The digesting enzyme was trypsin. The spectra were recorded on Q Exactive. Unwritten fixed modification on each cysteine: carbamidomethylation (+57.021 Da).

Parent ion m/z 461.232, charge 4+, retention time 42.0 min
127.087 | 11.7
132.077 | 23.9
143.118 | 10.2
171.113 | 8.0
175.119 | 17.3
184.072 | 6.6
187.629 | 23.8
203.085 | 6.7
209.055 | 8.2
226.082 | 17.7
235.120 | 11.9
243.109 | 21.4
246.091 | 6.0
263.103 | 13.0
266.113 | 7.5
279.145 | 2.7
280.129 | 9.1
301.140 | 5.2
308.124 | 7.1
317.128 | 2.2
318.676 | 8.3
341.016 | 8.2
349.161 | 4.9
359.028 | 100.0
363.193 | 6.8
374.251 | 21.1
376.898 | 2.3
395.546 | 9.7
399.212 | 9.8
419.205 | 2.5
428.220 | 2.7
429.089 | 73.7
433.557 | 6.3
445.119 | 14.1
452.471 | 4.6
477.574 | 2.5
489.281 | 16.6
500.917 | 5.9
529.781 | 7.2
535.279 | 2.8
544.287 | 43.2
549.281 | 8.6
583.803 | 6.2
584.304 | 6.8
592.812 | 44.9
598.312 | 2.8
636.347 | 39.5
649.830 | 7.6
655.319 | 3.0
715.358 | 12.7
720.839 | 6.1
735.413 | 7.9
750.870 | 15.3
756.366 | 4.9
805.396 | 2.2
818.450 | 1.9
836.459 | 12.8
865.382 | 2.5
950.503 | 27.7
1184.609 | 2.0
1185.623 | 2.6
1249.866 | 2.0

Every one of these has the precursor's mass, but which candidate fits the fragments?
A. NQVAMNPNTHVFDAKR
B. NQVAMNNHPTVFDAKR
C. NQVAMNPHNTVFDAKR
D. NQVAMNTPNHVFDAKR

(C)
b and y ions matched: 18 for A, 17 for B, 20 for C and 16 for D.

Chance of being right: 0.99
Fragment assignments:
internal-VA-28 143.118
internal-VA 171.113
y1 175.119
y3^2 187.629
internal-AM 203.085
b2-17 226.082
internal-PH 235.120
b2 243.109
internal-MN 246.091
internal-FD 263.103
internal-AMN 317.128
y5^2 318.676
internal-NPH 349.161
y9^3 363.193
y3 374.251
y10^3 395.546
y11^3 433.557
y4 489.281
y13^3 500.917
y9-18^2 535.279
y9^2 544.287
internal-PHNTV 549.281
y10-18^2 583.803
y10-17^2 584.304
y10^2 592.812
y5 636.347
y11^2 649.830
y12^2 715.358
y6 735.413
y13^2 750.870
y7-18 818.450
y7 836.459
y8 950.503
y10 1184.609